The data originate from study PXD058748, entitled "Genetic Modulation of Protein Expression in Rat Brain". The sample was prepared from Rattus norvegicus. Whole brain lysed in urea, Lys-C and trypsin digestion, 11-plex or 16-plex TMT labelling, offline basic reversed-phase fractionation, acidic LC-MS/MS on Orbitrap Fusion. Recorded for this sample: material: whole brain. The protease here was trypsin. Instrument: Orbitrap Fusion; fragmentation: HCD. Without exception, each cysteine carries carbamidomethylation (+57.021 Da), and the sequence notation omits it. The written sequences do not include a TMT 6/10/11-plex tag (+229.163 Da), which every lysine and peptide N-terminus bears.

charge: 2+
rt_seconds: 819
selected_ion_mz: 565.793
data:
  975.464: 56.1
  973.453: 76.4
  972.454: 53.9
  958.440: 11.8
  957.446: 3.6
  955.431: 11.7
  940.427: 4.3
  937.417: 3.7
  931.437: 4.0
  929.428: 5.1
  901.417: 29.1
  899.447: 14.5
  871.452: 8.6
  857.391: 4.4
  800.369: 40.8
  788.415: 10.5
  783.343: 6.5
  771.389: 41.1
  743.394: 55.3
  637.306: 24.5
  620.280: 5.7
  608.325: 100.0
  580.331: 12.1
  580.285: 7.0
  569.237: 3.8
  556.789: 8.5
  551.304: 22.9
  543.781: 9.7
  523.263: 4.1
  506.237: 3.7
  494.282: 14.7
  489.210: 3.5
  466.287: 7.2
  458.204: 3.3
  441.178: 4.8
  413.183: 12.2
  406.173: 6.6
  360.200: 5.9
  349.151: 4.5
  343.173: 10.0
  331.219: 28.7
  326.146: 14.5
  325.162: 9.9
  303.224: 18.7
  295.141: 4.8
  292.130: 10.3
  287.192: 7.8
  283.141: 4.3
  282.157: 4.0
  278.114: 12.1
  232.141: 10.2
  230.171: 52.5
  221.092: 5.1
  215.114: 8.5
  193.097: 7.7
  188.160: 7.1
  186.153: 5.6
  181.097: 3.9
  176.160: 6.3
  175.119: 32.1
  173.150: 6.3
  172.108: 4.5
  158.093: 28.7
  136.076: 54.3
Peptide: TYGGYQGR
ID confidence: near certain
Close rivals: -
Modifications: only the fixed ones
Monoisotopic mass: 1129.5719 Da
Share of listed intensity explained: 64%
Bond coverage: 7 of 7
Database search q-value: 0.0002
Protein: Hyaluronan and proteoglycan link protein 1 (Hapln1, P03994)
Residues: 104-111
Neutral mass: 1129.571 Da
Peak assignments:
mz,ion
136.076,Y immonium
158.093,y1-NH3
175.119,y1
193.097,YG-CO internal
215.114,y2-NH3
221.092,YG internal
230.171,whole tag
232.141,y2
278.114,YGG internal
292.130,YQ internal
303.224,a1
331.219,b1
343.173,y3-NH3
349.151,GYQ internal
360.200,y3
406.173,GGYQ internal
441.178,YGGY internal
466.287,a2
494.282,b2
506.237,y4-NH3
523.263,y4
551.304,b3
556.789,prec-H2O++
580.285,y5
580.331,a4
608.325,b4
620.280,y6-NH3
637.306,y6
743.394,a5
771.389,b5
783.343,y7-NH3
800.369,y7
871.452,a6
899.447,b6